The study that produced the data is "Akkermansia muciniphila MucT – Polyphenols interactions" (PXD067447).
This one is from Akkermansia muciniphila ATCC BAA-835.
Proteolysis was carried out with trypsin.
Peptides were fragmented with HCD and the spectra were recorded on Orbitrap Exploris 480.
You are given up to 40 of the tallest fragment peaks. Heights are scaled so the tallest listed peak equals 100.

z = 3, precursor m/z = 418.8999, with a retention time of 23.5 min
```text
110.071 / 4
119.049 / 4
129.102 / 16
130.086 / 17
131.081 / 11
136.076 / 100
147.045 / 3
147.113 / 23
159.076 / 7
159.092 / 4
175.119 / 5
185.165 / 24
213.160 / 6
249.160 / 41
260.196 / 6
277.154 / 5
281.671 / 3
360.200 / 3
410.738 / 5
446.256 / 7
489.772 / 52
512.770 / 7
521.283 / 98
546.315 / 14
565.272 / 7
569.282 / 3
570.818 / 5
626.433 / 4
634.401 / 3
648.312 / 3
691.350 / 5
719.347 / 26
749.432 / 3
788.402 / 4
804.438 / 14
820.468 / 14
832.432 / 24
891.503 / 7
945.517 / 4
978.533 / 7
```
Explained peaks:
y1	147.11
y2	260.20
y5	634.40
y6	749.43
y7	820.47
y7++	410.74
y8	891.50
y8++	446.26
y9	978.53
y9++	489.77
y10++	546.32
b2	277.15
y1-H2O	129.10
y1-NH3	130.09
a2	249.16
int. SA-CO	131.08
int. SA	159.08
imm(Y)	136.08
Suggested sequence: YLSAADRFAIK
How sure: high, 99%
Theoretical neutral mass: 1253.6768 Da
Precursor error: +0.8 ppm
Bond coverage: 8 of 10
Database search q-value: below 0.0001
Source protein: L-glutamate gamma-semialdehyde dehydrogenase (Amuc_2066, B2UPA5)
Measured neutral mass: 1253.678 Da
Residues whose order the peaks leave open: R7-A9